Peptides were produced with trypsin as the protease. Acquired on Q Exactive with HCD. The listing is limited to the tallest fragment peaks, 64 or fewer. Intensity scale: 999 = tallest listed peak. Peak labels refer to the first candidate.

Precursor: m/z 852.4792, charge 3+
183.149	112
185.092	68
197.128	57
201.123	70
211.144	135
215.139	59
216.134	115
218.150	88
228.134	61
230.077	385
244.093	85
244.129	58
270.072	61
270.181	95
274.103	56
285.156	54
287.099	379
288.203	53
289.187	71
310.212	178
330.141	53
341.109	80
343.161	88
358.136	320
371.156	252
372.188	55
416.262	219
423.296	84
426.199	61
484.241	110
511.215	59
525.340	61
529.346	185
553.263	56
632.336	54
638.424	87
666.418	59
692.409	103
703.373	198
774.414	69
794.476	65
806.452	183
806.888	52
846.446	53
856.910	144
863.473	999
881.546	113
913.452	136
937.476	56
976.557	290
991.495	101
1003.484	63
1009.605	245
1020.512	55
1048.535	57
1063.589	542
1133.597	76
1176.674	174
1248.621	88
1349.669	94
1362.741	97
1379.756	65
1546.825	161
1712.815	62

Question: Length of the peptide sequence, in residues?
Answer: Residues: 25.

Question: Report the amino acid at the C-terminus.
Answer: Arginine, R.

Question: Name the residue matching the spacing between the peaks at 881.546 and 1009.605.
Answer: Measured gap 128.059 versus residue mass 128.059: a match to glutamine (Q).

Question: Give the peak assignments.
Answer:
288.203  y2
416.262  y4
529.346  y5
692.409  y6
806.452  y7
863.473  y8
976.557  y9
1063.589  y10
1176.674  y11
1362.741  y13
1546.825  y15
216.134  b2
525.340  b5
638.424  b6
881.546  b9
1009.605  b10
1379.756  b14
846.446  y8-NH3
183.149  PI-CO internal
185.092  PS internal
201.123  LS internal
211.144  PI internal
228.134  VQ internal
244.129  SGV internal
274.103  SGE internal
285.156  GVQ internal
310.212  PIV internal
371.156  PSGE internal
372.188  SGVQ internal
423.296  PIVL internal
484.241  PSGEL internal

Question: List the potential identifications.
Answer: SKPIVLSGVQPSGELSIGNYLGALR (confidence 99%)